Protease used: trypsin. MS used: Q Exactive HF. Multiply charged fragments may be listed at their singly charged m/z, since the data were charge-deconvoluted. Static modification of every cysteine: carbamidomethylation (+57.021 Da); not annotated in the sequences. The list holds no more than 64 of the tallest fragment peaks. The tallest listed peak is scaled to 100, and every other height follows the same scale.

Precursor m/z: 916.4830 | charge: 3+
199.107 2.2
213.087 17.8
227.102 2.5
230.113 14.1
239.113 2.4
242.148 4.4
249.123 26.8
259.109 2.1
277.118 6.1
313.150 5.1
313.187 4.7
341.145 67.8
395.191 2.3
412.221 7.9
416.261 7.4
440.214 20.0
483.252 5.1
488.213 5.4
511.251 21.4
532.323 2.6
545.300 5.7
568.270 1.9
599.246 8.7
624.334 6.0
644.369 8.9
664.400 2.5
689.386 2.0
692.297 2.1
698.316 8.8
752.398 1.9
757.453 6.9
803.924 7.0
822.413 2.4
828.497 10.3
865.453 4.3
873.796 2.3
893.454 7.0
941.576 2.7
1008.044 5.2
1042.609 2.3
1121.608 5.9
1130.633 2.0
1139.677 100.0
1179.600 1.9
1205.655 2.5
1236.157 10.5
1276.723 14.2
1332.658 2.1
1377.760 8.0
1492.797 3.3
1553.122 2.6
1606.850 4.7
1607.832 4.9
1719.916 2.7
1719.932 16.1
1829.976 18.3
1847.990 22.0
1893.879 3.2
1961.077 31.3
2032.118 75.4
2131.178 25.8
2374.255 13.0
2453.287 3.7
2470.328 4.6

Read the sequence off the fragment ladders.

The precursor sits at m/z 916.4830 with charge 3+, so the neutral mass is 2746.427 Da.

We read the y series from the C-terminus, starting from water plus a proton (19.018):
y(n) 416.261: +397.243 = a stretch of undetermined residues
y(n) 545.300: +129.039 = E
y(n) 644.369: +99.069 = V
y(n) 757.453: +113.084 = L/I
y(n) 828.497: +71.044 = A
y(n) 941.576: +113.079 = L/I
y(n) 1042.609: +101.033 = T
y(n) 1139.677: +97.068 = P
y(n) 1276.723: +137.046 = H
y(n) 1377.760: +101.037 = T
y(n) 1492.797: +115.037 = D
y(n) 1606.850: +114.053 = N
y(n) 1719.932: +113.082 = L/I
y(n) 1847.990: +128.058 = Q
y(n) 1961.077: +113.087 = L/I
y(n) 2032.118: +71.041 = A
y(n) 2131.178: +99.060 = V
y(n) 2374.255: +243.077 = a gap that could be D + Q, or E + N
From the last y ion to the intact peptide (MH+): 373.18 = a stretch of undetermined residues

The steps fix <373.18><243.077>VALQLNDTHPTLALVE<397.243>, where a mass stands for residues that they leave open. Read L as L or I.

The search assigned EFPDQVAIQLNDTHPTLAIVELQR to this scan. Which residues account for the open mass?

Gap 373.18 -> EFP (373.164)
Gap 243.077 -> DQ (243.086)
Gap 397.243 -> LQR (397.244)
The whole peptide comes to 2746.429 Da, against 2746.427 measured.

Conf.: 99%
Marked peaks:
1139.677 → y10
2032.118 → y18
341.145 → PDQ internal
1961.077 → y17
249.123 → a2
2131.178 → y19
1847.990 → y16
511.251 → PDQVA internal
440.214 → PDQV internal
1829.976 → y16-H2O
213.087 → PD internal
1719.932 → y15
1276.723 → y11
2374.255 → y21
1236.157 → y22^2
828.497 → y7
644.369 → y5
698.316 → b6-H2O
599.246 → b5-H2O
1377.760 → y12
416.261 → y3
803.924 → y14^2
757.453 → y6
277.118 → b2
624.334 → PDQVAI internal
1121.608 → y20-NH3^2
545.300 → y4
488.213 → FPDQ internal
1008.044 → y18-NH3^2
313.187 → AIQ internal
1606.850 → y14
242.148 → IQ internal
2453.287 → y22-H2O
1492.797 → y13
941.576 → y8
239.113 → TH internal
1042.609 → y9
199.107 → PT internal
259.109 → b2-H2O
689.386 → y12^2